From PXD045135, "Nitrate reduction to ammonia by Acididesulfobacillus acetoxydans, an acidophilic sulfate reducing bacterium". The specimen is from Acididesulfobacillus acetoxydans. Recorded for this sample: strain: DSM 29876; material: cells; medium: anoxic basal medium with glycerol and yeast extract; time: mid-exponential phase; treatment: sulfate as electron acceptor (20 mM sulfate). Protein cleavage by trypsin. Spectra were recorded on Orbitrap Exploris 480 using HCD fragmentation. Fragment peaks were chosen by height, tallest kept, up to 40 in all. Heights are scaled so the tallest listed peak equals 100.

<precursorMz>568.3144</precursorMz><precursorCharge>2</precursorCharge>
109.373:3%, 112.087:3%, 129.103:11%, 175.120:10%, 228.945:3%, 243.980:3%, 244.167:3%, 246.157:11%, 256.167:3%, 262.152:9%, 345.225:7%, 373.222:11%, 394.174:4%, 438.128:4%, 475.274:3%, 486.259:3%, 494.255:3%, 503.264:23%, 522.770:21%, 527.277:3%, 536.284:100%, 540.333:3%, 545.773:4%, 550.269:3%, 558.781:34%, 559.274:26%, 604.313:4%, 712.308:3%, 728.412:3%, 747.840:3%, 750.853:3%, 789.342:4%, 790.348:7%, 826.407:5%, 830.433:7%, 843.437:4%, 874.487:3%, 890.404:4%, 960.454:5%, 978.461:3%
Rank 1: KLEIM[Oxidation]KDSR
Est. probability: 90%
Lower-ranked matches: n/a
Modifications: oxidation on M5; Mass error: +6.6 ppm; Explained intensity: 9%; Bond coverage: 2 of 8; Protein's organism: Acididesulfobacillus acetoxydans; Precursor neutral mass: 1134.614 Da; Order not fixed by the main ion series: K1-D7
Assigned peaks: 112.09 immonium R-NH3, 175.12 y(1), 262.15 y(2), 830.43 y(7)-CH4SO, 874.49 b(7)